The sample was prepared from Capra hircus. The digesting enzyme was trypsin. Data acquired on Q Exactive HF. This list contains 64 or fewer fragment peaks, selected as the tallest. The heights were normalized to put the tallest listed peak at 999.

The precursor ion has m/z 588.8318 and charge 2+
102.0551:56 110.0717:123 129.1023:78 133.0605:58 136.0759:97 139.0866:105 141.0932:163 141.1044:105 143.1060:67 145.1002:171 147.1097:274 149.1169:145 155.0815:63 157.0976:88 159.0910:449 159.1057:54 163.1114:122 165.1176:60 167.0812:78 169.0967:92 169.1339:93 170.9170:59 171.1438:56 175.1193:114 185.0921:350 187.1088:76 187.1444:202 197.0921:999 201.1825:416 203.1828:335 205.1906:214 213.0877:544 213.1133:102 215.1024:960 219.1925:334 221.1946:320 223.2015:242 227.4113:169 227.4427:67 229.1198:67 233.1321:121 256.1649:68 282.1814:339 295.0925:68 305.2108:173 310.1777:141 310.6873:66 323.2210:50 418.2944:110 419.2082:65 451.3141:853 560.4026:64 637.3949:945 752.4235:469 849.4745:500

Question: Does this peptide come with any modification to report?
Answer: Yes, it has acetylation on the N-terminus and an iTRAQ 8-plex tag on K7.

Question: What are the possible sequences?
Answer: (+42.01)-ATIPDWK(+304.21) (prob. 99%)

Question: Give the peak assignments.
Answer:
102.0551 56 unknown
110.0717 123 unknown
129.1023 78 unknown
133.0605 58 unknown
136.0759 97 unknown
139.0866 105 unknown
141.0932 163 unknown
141.1044 105 unknown
143.1060 67 unknown
145.1002 171 unknown
147.1097 274 unknown
149.1169 145 unknown
155.0815 63 unknown
157.0976 88 unknown
159.0910 449 immonium W
159.1057 54 unknown
163.1114 122 unknown
165.1176 60 unknown
167.0812 78 unknown
169.0967 92 unknown
169.1339 93 unknown
170.9170 59 unknown
171.1438 56 unknown
175.1193 114 unknown
185.0921 350 int. PD-CO
187.1088 76 a2+
187.1444 202 unknown
197.0921 999 b2-H2O+
201.1825 416 unknown
203.1828 335 unknown
205.1906 214 unknown
213.0877 544 int. PD
213.1133 102 unknown
215.1024 960 b2+
219.1925 334 unknown
221.1946 320 unknown
223.2015 242 unknown
227.4113 169 unknown
227.4427 67 unknown
229.1198 67 unknown
233.1321 121 unknown
256.1649 68 unknown
282.1814 339 unknown
295.0925 68 unknown
305.2108 173 whole tag
310.1777 141 b3-H2O+
310.6873 66 unknown
323.2210 50 unknown
418.2944 110 unknown
419.2082 65 unknown
451.3141 853 y1+
560.4026 64 unknown
637.3949 945 y2+
752.4235 469 y3+
849.4745 500 y4+

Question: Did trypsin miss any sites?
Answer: It has none.